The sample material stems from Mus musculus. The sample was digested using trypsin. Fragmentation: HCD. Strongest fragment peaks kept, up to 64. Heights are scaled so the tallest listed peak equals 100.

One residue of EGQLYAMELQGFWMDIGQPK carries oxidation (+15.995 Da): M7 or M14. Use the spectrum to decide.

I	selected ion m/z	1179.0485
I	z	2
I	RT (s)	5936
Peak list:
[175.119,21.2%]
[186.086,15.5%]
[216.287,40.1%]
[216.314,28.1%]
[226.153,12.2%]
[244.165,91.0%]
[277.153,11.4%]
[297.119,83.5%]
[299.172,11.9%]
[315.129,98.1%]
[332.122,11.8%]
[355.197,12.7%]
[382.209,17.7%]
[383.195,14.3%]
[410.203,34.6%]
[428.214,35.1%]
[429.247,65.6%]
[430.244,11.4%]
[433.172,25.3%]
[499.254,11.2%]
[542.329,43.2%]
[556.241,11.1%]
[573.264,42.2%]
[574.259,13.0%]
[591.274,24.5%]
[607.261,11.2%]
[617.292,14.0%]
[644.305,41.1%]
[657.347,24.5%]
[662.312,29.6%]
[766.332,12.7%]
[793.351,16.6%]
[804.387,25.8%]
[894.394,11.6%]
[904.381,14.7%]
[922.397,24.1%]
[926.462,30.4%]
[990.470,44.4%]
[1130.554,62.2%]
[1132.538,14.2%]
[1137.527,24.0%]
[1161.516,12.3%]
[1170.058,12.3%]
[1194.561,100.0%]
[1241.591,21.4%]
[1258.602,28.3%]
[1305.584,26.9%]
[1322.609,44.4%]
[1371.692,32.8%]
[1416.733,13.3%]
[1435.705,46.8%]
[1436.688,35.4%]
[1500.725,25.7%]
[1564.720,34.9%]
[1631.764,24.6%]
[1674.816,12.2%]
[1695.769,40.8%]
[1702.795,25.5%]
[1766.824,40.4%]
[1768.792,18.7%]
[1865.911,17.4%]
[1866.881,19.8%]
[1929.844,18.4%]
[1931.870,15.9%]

The modified site is M14, giving EGQLYAMELQGFWM(+15.99)DIGQPK. y10 at 1194.561, y11 at 1322.609 and y12 at 1435.705: consistent with M14, not with M7.

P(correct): 99%
Annotation: 244.165 -> y2 +PK; 429.247 -> y4 +GQ; 542.329 -> y5 +I; 657.347 -> y6 +D; 804.387 -> y7 +M(+15.99); 990.470 -> y8 +W; 1137.527 -> y9 +F; 1194.561 -> y10 +G; 1322.609 -> y11 +Q; 1435.705 -> y12 +L; 1564.720 -> y13 +E; 1695.769 -> y14 +M; 1766.824 -> y15 +A; 315.129 -> b3 +EGQ; 428.214 -> b4 +L; 591.274 -> b5 +Y; 662.312 -> b6 +A; 793.351 -> b7 +M; 922.397 -> b8 +E; 226.153 -> y2-18; 355.197 -> y3-17; 1130.554 -> y10-64; 1305.584 -> y11-17; 297.119 -> b3-18; 410.203 -> b4-18; 573.264 -> b5-18; 574.259 -> b5-17; 644.305 -> b6-18; 904.381 -> b8-18; 894.394 -> a8; 1170.058 -> prec-18^2; 186.086 -> internal GQ; 277.153 -> internal LY; 299.172 -> internal GQL; 433.172 -> internal M(+15.99)DIG